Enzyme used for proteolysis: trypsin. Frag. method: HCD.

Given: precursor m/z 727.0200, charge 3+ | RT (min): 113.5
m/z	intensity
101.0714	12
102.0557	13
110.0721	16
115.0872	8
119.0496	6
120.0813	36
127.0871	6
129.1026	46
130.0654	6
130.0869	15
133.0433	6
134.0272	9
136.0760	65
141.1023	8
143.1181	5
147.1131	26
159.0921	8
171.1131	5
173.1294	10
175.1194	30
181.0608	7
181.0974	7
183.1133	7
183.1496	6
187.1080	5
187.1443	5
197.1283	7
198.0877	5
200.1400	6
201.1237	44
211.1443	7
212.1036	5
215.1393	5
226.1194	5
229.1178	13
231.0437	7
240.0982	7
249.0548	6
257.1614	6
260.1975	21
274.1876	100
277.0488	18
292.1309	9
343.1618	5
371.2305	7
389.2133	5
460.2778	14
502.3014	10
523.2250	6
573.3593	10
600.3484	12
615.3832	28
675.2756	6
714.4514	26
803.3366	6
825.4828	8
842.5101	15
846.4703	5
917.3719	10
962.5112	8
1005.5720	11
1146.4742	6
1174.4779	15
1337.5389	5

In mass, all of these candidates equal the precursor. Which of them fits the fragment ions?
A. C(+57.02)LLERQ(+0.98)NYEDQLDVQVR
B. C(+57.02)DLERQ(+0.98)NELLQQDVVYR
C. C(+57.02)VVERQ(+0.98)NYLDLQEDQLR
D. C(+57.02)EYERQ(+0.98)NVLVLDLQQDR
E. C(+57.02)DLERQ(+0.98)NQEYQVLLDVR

(E)
Looking at matched b and y ions, we get 2 for A, 3 for B, 1 for C, 1 for D and 13 for E.

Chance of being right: 0.85
Lower-ranked matches: C(+57.02)DLERQN(+0.98)QEYQVLLDVR (confidence 0.10)
Ion assignments (top candidate): y1 = 175.1194, y2 = 274.1876, y3 = 389.2133, y4 = 502.3014, y5 = 615.3832, y6 = 714.4514, y7 = 842.5101, y8 = 1005.5720, b6 = 803.3366, b7 = 917.3719, b8++ = 523.2250, b9 = 1174.4779, b10 = 1337.5389, y2-NH3 = 257.1614, y7-NH3 = 825.4828, a1 = 133.0433, int(YQ) = 292.1309, Q immonium = 101.0714, E immonium = 102.0557, Y immonium = 136.0760
Apparently also in the isolation window: DLNM(+15.99)DC(+57.02)IIAEIK (2+), giving y1 = 147.1131, b2 = 229.1178, y2 = 260.1975, b3 = 343.1618, y4 = 460.2778, y5 = 573.3593, y7 = 846.4703